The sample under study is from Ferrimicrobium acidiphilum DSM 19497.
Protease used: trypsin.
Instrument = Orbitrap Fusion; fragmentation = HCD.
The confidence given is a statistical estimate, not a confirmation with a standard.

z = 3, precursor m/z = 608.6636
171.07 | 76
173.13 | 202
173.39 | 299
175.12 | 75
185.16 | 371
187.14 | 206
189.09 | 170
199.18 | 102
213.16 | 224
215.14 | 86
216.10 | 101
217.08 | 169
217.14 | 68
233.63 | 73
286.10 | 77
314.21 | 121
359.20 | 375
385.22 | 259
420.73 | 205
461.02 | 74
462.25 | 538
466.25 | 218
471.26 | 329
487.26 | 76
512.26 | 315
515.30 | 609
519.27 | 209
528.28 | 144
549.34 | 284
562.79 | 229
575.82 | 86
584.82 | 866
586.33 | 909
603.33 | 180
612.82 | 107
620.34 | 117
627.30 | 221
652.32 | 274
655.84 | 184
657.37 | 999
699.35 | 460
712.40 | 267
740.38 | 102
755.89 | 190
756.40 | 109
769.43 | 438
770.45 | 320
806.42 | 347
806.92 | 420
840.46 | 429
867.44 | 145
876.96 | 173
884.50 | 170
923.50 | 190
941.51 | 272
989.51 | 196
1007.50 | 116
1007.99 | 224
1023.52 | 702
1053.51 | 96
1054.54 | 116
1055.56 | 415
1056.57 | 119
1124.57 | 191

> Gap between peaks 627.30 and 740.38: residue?
The difference is 113.08, which corresponds to leucine or isoleucine (L/I), residue mass 113.08.

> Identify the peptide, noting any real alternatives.
LVTLSSVTPWISNHGGR
Conf.: 99%
Lower-ranked matches: none

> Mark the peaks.
175.12 (y1); 185.16 (a2); 213.16 (b2); 314.21 (b3); 512.26 (y9++); 562.79 (y10++); 627.30 (y6); 655.84 (y12++); 699.35 (y13++); 740.38 (y7); 755.89 (y14++); 806.42 (y15++); 806.92 (y15++ iso1); 1023.52 (y9); 1124.57 (y10)

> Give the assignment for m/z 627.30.
The ion y6 gives the peak at m/z 627.30; it corresponds to the last 6 residues (SNHGGR), charge 1+.

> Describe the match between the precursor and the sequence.
theoretical_mz=608.6636; error=0.0 ppm.

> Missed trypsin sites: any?
No site was missed.